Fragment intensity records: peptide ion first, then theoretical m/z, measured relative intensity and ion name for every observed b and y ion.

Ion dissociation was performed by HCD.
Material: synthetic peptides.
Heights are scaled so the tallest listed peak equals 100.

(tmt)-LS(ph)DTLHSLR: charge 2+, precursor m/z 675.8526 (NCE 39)
mz:175.119 int:100 <y1+>
mz:288.203 int:16 <y2+>
mz:343.254 int:62 <b1+>
mz:375.235 int:27 <y3+>
mz:488.739 int:4 <b6++>
mz:510.253 int:4 <b2+>
mz:512.294 int:26 <y4+>
mz:532.255 int:3 <b7++>
mz:625.280 int:8 <b3+>
mz:625.378 int:11 <y5+>
mz:726.426 int:92 <y6+>
mz:839.411 int:4 <b5+>
mz:841.453 int:20 <y7+>

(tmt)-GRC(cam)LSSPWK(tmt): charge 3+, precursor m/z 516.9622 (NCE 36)
mz:222.150 int:15 <b2++>
mz:281.681 int:1 <y2++>
mz:287.192 int:2 <b1+>
mz:302.165 int:16 <b3++>
mz:330.208 int:58 <y3++>
mz:358.707 int:6 <b4++>
mz:373.724 int:7 <y4++>
mz:376.276 int:80 <y1+>
mz:402.223 int:16 <b5++>
mz:417.240 int:2 <y5++>
mz:443.293 int:6 <b2+>
mz:445.739 int:25 <b6++>
mz:494.266 int:7 <b7++>
mz:562.355 int:68 <y2+>
mz:587.305 int:18 <b8++>
mz:659.408 int:100 <y3+>
mz:716.407 int:3 <b4+>
mz:746.440 int:25 <y4+>
mz:803.440 int:6 <b5+>
mz:833.472 int:17 <y5+>
mz:890.472 int:12 <b6+>
mz:946.556 int:6 <y6+>
mz:1106.587 int:4 <y7+>
mz:1173.604 int:6 <b8+>

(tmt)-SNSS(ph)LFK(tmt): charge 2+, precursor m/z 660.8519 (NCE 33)
mz:317.202 int:39 <b1+>
mz:376.276 int:100 <y1+>
mz:431.245 int:44 <b2+>
mz:518.277 int:27 <b3+>
mz:523.344 int:54 <y2+>
mz:636.428 int:78 <y3+>
mz:803.427 int:3 <y4+>
mz:890.459 int:3 <y5+>
mz:945.428 int:7 <b6+>

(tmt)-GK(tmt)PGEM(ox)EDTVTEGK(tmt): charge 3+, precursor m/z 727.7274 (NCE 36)
mz:287.192 int:5 <b1+>
mz:322.728 int:21 <b2++>
mz:376.276 int:12 <y1+>
mz:399.766 int:4 <b4++>
mz:433.297 int:64 <y2+>
mz:464.287 int:32 <b5++>
mz:537.805 int:6 <b6++>
mz:562.340 int:41 <y3+>
mz:602.326 int:9 <b7++>
mz:644.450 int:16 <b2+>
mz:659.839 int:45 <b8++>
mz:663.387 int:100 <y4+>
mz:710.363 int:27 <b9++>
mz:759.897 int:15 <b10++>
mz:762.456 int:29 <y5+>
mz:810.421 int:7 <b11++>
mz:863.504 int:49 <y6+>
mz:874.943 int:6 <b12++>
mz:903.453 int:3 <b13++>
mz:927.566 int:4 <b5+>
mz:978.531 int:16 <y7+>
mz:1107.573 int:7 <y8+>
mz:1254.609 int:6 <y9+>
mz:1537.725 int:3 <y12+>

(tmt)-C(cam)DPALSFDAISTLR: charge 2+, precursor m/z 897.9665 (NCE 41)
mz:175.119 int:43 <y1+>
mz:288.203 int:10 <y2+>
mz:389.251 int:4 <y3+>
mz:390.201 int:31 <b1+>
mz:476.283 int:7 <y4+>
mz:505.228 int:100 <b2+>
mz:602.281 int:7 <b3+>
mz:660.404 int:63 <y6+>
mz:673.318 int:30 <b4+>
mz:775.431 int:5 <y7+>
mz:786.402 int:21 <b5+>
mz:873.434 int:9 <b6+>
mz:922.499 int:4 <y8+>
mz:1009.531 int:8 <y9+>
mz:1020.502 int:1 <b7+>
mz:1122.615 int:3 <y10+>
mz:1135.529 int:15 <b8+>
mz:1206.566 int:6 <b9+>
mz:1290.705 int:48 <y12+>
mz:1319.650 int:1 <b10+>
mz:1405.732 int:2 <y13+>
mz:1406.682 int:2 <b11+>

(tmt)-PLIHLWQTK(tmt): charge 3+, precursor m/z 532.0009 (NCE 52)
mz:327.223 int:4 <b1+>
mz:345.729 int:4 <b4++>
mz:376.276 int:17 <y1+>
mz:440.307 int:100 <b2+>
mz:477.323 int:18 <y2+>
mz:553.391 int:61 <b3+>
mz:605.382 int:7 <y3+>
mz:690.450 int:5 <b4+>
mz:791.461 int:2 <y4+>

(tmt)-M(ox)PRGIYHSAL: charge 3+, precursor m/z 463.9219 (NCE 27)
mz:132.102 int:28 <y1+>
mz:203.139 int:24 <y2+>
mz:290.171 int:15 <y3+>
mz:482.268 int:70 <b6++>
mz:550.797 int:100 <b7++>
mz:594.313 int:24 <b8++>
mz:629.832 int:19 <b9++>

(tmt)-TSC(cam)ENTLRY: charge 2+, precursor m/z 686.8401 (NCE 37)
mz:182.081 int:11 <y1+>
mz:331.218 int:37 <b1+>
mz:338.182 int:16 <y2+>
mz:418.250 int:26 <b2+>
mz:451.266 int:21 <y3+>
mz:552.314 int:16 <y4+>
mz:578.281 int:63 <b3+>
mz:596.303 int:63 <b8++>
mz:666.357 int:53 <y5+>
mz:707.323 int:100 <b4+>
mz:795.400 int:16 <y6+>
mz:821.366 int:100 <b5+>
mz:922.414 int:89 <b6+>
mz:955.430 int:21 <y7+>
mz:1035.498 int:37 <b7+>
mz:1042.462 int:53 <y8+>